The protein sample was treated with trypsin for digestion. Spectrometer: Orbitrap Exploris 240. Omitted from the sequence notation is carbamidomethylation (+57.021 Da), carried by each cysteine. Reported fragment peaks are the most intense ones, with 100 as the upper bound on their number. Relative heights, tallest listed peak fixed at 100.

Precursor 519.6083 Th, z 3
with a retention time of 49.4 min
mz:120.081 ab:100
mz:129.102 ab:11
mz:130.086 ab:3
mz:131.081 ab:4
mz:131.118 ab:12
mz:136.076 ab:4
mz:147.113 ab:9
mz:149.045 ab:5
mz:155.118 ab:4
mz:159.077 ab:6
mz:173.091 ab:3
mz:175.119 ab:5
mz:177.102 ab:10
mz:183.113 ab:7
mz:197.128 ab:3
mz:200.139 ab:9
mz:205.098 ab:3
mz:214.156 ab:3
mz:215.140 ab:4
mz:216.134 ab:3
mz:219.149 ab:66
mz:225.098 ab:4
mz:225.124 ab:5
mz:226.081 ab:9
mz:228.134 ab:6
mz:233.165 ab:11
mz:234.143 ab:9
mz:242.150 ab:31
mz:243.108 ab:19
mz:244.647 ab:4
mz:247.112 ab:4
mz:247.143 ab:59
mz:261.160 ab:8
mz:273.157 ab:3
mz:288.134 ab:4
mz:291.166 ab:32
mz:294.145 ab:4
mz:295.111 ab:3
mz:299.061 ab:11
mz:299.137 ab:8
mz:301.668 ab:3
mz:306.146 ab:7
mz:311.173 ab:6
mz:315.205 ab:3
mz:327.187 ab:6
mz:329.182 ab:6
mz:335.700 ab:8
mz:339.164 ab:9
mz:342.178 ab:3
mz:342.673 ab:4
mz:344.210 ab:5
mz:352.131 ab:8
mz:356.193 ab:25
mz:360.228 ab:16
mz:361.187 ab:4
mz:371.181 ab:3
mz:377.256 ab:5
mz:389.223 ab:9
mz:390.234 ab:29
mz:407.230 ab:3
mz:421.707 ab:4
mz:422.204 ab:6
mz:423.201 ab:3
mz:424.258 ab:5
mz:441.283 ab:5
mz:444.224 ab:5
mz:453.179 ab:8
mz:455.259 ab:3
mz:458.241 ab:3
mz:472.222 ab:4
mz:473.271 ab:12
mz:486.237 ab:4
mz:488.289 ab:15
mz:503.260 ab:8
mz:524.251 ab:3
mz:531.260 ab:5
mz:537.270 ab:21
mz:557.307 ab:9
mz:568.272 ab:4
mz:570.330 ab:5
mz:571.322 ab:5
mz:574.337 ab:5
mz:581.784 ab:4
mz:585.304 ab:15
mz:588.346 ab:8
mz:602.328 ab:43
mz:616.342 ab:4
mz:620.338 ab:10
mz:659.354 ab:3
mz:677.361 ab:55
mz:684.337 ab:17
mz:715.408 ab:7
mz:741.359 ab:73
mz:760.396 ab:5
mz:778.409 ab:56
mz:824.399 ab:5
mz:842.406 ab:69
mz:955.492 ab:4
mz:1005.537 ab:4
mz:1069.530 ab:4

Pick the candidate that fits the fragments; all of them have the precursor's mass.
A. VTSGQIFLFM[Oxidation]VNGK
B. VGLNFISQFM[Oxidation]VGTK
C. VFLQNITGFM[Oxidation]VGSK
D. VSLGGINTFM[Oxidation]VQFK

VFLQNITGFM[Oxidation]VGSK, candidate C.

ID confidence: 0.99
Annotation:
120.081 → Imm-F
129.102 → y1-H2O
130.086 → y1-NH3
131.081 → internal TG-CO
147.113 → y1
159.077 → internal TG
177.102 → internal GF-CO
197.128 → internal IT-H2O
200.139 → internal NI-CO
205.098 → internal GF
214.156 → internal LQ-CO
215.140 → internal IT
216.134 → y2-H2O
219.149 → a2
228.134 → internal NI
233.165 → internal FL-CO
234.143 → y2
242.150 → internal LQ
243.108 → internal QN
247.112 → internal M[Oxidation]V
247.143 → b2
261.160 → internal FL
273.157 → y3-H2O
288.134 → internal TGF-H2O
291.166 → y3
295.111 → internal FM[Oxidation]
306.146 → internal TGF
311.173 → internal NIT-H2O
329.182 → internal NIT
342.673 → y6++
352.131 → internal GFM[Oxidation]
356.193 → internal LQN
360.228 → b3
371.181 → y7++
390.234 → y4
421.707 → y8++
453.179 → internal TGFM[Oxidation]
473.271 → y5-CH4SO
488.289 → b4
503.260 → internal FLQN
537.270 → y5
574.337 → a5
585.304 → b5-NH3
602.328 → b5
620.338 → y6-CH4SO
677.361 → y7-CH4SO
684.337 → y6
715.408 → b6
741.359 → y7
778.409 → y8-CH4SO
824.399 → y8-H2O
842.406 → y8
955.492 → y9
1005.537 → y10-CH4SO
1069.530 → y10